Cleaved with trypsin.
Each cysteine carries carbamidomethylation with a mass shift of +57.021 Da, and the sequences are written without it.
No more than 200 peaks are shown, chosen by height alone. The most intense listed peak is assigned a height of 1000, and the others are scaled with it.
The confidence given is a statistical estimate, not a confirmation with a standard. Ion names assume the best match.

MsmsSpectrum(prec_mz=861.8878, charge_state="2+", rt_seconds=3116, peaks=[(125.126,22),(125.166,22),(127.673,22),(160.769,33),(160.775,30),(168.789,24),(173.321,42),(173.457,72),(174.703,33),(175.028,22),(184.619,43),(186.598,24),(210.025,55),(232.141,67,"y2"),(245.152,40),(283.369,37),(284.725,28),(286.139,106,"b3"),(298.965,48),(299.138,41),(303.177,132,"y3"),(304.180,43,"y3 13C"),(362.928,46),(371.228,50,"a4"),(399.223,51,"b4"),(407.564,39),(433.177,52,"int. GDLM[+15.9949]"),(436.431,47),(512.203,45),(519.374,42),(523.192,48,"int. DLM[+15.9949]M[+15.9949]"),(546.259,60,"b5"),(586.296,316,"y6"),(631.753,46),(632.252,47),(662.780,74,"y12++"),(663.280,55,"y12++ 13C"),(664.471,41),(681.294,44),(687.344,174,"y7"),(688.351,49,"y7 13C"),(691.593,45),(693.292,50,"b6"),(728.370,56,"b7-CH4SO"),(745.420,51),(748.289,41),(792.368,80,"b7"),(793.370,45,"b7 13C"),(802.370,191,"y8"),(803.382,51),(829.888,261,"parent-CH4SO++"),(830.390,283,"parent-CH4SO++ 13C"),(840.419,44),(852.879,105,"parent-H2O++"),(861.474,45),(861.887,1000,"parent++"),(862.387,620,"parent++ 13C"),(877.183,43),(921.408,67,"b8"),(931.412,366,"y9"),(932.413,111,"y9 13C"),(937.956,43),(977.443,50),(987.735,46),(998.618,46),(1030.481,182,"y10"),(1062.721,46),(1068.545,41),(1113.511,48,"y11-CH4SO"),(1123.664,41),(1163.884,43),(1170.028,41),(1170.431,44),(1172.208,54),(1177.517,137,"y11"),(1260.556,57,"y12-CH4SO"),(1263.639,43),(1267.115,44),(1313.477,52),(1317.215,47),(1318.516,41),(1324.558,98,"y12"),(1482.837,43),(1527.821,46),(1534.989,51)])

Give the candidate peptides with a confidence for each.
IGDLM[+15.9949]M[+15.9949]VEDTPADAGR, probability 99%

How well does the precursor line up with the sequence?
The calculated m/z is 861.8873, so the error is +0.6 ppm.

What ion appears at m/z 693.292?
At m/z 693.292 the ion is b6, which denotes the first 6 residues (IGDLMM), charge 1+.

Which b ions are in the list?
b3, b4, b5, b6, b7 and b8.

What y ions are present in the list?
y2, y3, y6, y7, y8, y9, y10, y11 and y12.